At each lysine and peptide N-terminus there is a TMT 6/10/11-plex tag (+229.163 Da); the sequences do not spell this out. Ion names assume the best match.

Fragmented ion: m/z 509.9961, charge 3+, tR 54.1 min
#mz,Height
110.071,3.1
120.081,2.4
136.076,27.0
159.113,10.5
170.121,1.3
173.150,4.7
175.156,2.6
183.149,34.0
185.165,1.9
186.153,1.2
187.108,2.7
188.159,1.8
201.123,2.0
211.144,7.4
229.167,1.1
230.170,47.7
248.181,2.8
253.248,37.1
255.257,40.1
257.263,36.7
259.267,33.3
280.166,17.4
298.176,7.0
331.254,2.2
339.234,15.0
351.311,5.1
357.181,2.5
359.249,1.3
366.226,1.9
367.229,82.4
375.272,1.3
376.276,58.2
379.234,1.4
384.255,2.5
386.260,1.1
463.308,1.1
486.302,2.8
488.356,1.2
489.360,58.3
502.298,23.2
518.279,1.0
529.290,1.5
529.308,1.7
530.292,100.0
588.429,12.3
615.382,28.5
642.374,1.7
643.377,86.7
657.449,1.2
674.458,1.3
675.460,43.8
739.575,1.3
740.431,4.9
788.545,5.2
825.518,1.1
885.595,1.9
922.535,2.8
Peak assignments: y1+ +K 376.28, y2+ +I 489.36, y3+ +V 588.43, y4+ +S 675.46, y5+ +I 788.55, y6+ +P 885.60, b1+ +H 367.23, b2+ +Y 530.29, b3+ +L 643.38, b4+ +P 740.43, y1-NH3+ 359.25, y4-H2O+ 657.45, y5-NH3++ 386.26, b6-H2O+ 922.54, a1+ 339.23, a2+ 502.30, a3+ 615.38, int. SV-CO 159.11, int. LP-CO 183.15, int. SV 187.11, int. IS 201.12, int. LP 211.14, int. PIS-H2O 280.17, int. PIS 298.18, immonium H 110.07, immonium Y 136.08, cleaved tag 230.17
Leading candidate: HYLPISVIK
Estimated probability: 0.99
Modifications: only the fixed ones; Intensity explained: 78%; Cleavages seen: 8 of 8; Species: Pisum sativum; Observed mass: 1526.966 Da

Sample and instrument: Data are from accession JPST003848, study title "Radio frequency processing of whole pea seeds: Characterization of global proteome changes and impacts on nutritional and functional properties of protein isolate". Organism(s): Lathyrus oleraceus subsp. oleraceus. Recorded for this sample: material: seed protein isolate. Proteins were subjected to digestion with trypsin. Analysis was carried out on Q Exactive.